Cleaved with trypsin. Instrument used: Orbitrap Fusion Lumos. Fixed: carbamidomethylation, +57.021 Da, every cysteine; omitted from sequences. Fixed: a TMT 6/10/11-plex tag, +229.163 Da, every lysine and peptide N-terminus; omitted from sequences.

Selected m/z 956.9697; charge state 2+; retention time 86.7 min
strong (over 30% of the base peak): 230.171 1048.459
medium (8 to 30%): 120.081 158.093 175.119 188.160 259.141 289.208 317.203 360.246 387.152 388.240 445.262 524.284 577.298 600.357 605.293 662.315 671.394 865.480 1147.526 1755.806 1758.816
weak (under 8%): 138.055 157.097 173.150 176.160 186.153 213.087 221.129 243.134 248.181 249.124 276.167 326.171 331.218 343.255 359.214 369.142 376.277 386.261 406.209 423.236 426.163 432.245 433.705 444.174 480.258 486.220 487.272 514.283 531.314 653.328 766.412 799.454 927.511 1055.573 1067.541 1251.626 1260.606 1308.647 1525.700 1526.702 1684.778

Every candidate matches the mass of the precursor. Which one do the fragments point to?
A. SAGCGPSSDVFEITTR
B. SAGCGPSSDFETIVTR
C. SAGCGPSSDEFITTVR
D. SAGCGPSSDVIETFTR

SAGCGPSSDVIETFTR (D). Matched b and y ions per candidate: 15 for A, 13 for B, 12 for C and 19 for D.

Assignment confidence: 0.99
Peak labels: immonium F 120.081, y1-17 158.093, y1 175.119, int TF-28 221.129, intact tag 230.171, int IE 243.134, int TF 249.124, y2-17 259.141, y2 276.167, a1 289.208, b1 317.203, a2 360.246, int PSSD 387.152, b2 388.240, y3-17 406.209, y3 423.236, b3 445.262, int PSSDV 486.220, y4 524.284, a4 577.298, b4 605.293, y5 653.328, b5 662.315, y6 766.412, y7 865.480, b9 1048.459, y9 1067.541, b10 1147.526, y11 1251.626, b11 1260.606, y12 1308.647, y14 1525.700, y14 isotope 1526.702